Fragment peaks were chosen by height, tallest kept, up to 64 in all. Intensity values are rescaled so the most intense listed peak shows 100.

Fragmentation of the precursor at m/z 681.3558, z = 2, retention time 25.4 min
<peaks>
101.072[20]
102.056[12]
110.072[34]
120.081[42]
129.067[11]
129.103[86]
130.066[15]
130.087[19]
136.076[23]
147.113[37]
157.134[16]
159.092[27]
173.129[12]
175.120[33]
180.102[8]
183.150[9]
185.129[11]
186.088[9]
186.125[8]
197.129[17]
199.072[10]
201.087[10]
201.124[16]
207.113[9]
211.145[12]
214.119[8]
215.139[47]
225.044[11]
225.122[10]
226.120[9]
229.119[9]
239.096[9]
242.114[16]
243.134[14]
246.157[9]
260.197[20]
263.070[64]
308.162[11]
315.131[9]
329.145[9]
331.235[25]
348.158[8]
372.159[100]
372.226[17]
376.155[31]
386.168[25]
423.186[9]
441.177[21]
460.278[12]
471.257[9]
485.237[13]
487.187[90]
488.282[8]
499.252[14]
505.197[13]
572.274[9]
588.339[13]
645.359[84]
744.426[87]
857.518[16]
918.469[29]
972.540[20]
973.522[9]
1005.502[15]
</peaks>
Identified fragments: [(101.072, "internal-GA-CO"), (102.056, "a1"), (129.067, "internal-GA"), (129.103, "y1-H2O"), (130.087, "y1-NH3"), (147.113, "y1"), (157.134, "internal-AL-CO"), (185.129, "internal-AL"), (186.088, "internal-GGA"), (201.087, "internal-AE"), (201.124, "internal-DI-CO"), (214.119, "internal-VGG"), (215.139, "a2"), (225.122, "b2-H2O"), (229.119, "internal-DI"), (243.134, "b2"), (260.197, "y2"), (263.070, "internal-M(ox)D"), (315.131, "internal-GGAE"), (329.145, "internal-GAEA"), (331.235, "y3"), (372.159, "b3-H2O"), (376.155, "internal-LM(ox)D"), (460.278, "y4"), (487.187, "b4-H2O"), (505.197, "b4"), (588.339, "y6"), (645.359, "y7"), (744.426, "y8"), (857.518, "y9"), (972.540, "y10")]
Assignment: ELM(ox)DIVGGAEALK, probability 99%
Modifications: oxidation on M3
Calculated monoisotopic mass: 1360.6908 Da
Explained intensity: 64%
Bond coverage: 10 of 12
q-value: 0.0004
Protein: ATP synthase gamma chain (atpG, A0A0K2G6Y5)
Precursor neutral mass: 1360.697 Da
Residues the ladder does not order: E1-L2, G8-A9

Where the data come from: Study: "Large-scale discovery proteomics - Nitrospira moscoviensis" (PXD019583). The sample under study is from Nitrospira moscoviensis. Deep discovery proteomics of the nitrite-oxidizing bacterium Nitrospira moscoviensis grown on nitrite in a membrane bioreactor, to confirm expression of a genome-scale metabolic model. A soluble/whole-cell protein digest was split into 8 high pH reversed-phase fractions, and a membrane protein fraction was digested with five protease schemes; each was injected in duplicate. Sample conditions: strain: M-1; genome: NZ_CP011801.1; material: cells; medium: NOB mineral salts medium with nitrite; setting: membrane bioreactor, steady state; extract: membrane protein fraction (DDM solubilised). Proteolytic enzyme: trypsin. MS instrument: Q Exactive.